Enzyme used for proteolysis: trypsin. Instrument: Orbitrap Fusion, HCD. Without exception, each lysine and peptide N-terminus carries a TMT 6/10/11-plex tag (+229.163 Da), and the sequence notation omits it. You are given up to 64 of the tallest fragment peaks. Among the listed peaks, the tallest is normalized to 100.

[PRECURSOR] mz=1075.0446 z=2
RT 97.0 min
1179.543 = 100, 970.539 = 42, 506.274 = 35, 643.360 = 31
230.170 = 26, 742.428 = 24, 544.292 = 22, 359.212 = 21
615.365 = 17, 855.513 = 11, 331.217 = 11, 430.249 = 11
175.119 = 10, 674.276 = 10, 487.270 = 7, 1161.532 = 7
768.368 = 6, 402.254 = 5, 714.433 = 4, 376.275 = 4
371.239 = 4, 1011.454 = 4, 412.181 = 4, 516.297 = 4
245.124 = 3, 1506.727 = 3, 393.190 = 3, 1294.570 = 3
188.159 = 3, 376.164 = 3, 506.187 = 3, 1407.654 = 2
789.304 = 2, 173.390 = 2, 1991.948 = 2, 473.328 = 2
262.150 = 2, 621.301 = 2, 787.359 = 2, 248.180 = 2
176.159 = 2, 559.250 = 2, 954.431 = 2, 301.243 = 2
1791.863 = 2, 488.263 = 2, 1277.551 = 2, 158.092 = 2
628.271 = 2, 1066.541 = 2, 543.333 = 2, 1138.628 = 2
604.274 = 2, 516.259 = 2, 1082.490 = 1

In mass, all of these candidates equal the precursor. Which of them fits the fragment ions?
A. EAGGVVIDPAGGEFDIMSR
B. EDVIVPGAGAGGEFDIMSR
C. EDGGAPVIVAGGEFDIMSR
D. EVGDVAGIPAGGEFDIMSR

Option A: EAGGVVIDPAGGEFDIMSR.

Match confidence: 0.99
Fragment matches: y1-NH3 at 158.092, y1 at 175.119, tag ion at 230.170, y2-NH3 at 245.124, y2 at 262.150, a1 at 331.217, b1 at 359.212, y3-NH3 at 376.164, y3 at 393.190, a2 at 402.254, internal PAGGE at 412.181, b2 at 430.249, b3 at 487.270, y4-H2O at 488.263, y4 at 506.274, a4 at 516.297, b4 at 544.292, internal PAGGEF at 559.250, y5-NH3 at 604.274, a5 at 615.365, y5 at 621.301, b5 at 643.360, a6 at 714.433, b6 at 742.428, y6 at 768.368, b7 at 855.513, y8 at 954.431, b8 at 970.539, y9 at 1011.454, y10 at 1082.490, b10 at 1138.628, y11-H2O at 1161.532, y11 at 1179.543, y12-NH3 at 1277.551, y12 at 1294.570, y13 at 1407.654, y14 at 1506.727